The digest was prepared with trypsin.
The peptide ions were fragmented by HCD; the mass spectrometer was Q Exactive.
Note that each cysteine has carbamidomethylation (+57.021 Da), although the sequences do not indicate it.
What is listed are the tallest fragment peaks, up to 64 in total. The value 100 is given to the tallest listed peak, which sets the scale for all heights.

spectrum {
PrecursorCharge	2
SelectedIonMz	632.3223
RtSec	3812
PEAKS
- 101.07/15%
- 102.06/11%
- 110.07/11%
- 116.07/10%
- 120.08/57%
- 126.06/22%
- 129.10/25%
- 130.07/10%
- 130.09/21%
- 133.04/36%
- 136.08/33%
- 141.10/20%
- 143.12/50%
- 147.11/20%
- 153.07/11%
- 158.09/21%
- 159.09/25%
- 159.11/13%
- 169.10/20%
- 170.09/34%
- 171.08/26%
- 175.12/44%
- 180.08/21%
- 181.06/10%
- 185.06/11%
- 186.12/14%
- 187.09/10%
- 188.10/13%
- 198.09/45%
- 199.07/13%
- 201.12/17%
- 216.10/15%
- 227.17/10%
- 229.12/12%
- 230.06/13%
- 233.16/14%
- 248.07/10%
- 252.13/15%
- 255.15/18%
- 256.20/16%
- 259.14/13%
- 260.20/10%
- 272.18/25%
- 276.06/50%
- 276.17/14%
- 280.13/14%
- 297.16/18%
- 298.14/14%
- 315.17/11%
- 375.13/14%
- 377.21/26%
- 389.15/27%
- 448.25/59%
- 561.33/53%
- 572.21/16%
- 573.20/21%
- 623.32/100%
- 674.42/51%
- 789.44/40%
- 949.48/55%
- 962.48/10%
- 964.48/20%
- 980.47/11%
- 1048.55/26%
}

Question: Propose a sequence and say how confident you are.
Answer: QSVCDLLATTR
Probability correct: 99%

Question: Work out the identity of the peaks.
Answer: y1 (175.12), y2 (276.17), y3 (377.21), y4 (448.25), y5 (561.33), y6 (674.42), y7 (789.44), y8 (949.48), y9 (1048.55), b2 (216.10), b3 (315.17), y1-NH3 (158.09), y2-NH3 (259.14), b2-H2O (198.09), b2-NH3 (199.07), b3-H2O (297.16), b3-NH3 (298.14), b5-H2O (572.21), b5-NH3 (573.20), a1 (101.07), a2 (188.10), p-H2O^2 (623.32), internal DL-CO (201.12), internal LL (227.17), internal DL (229.12), internal CD-CO (248.07), internal CD (276.06), internal VCD (375.13), internal CDL (389.15), imm C(cam) (133.04)

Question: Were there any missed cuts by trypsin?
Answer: None were missed.

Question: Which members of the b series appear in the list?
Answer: b2 and b3.

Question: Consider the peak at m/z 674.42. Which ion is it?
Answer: Peak at m/z 674.42, assigned y6: the last 6 residues (LLATTR), charge 1+.

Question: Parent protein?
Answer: BMA-TLN-1, isoform a (bma-tln-1, A0A0J9Y905), residues 2216 to 2226; the same sequence is also encoded elsewhere (other genes: 1).